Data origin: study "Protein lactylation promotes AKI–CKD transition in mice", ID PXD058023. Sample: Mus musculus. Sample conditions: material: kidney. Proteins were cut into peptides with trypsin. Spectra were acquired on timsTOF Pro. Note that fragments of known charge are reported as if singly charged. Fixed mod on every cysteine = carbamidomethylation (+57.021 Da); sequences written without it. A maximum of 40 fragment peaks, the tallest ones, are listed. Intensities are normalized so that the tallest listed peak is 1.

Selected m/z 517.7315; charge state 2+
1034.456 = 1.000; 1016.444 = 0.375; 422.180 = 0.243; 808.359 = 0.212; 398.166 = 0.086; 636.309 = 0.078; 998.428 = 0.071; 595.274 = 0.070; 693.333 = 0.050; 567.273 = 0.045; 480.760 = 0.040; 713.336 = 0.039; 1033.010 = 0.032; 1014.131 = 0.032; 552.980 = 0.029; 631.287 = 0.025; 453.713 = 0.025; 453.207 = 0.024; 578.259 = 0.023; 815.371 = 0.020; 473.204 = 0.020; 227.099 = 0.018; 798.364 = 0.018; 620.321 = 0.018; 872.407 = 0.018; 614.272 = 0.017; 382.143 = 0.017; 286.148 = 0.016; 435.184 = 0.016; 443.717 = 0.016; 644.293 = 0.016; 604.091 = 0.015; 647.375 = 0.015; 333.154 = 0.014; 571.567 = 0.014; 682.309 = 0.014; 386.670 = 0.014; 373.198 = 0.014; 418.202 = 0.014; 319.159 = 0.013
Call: EPDGK[hydroxyisobutyryl]SCR
P(correct): 90%
Modifications: hydroxyisobutyrylation on K5
Molecular formula: C40H67N13O17S
Theoretical neutral mass: 1033.4499 Da
Precursor mass error: -1.4 ppm
Matched intensity: 61%
Protein match: Low-density lipoprotein receptor-related protein 2 (Lrp2, A2ARV4)
Protein positions: 3187-3194
Precursor neutral mass: 1033.448 Da
Ions assigned: 227.099 b2, 422.180 y3, 453.207 y7 2+, 453.713 y7 2+ isotope, 595.274 b5-H2O, 636.309 y4, 682.309 b6-H2O, 693.333 y5, 808.359 y6, 1034.456 precursor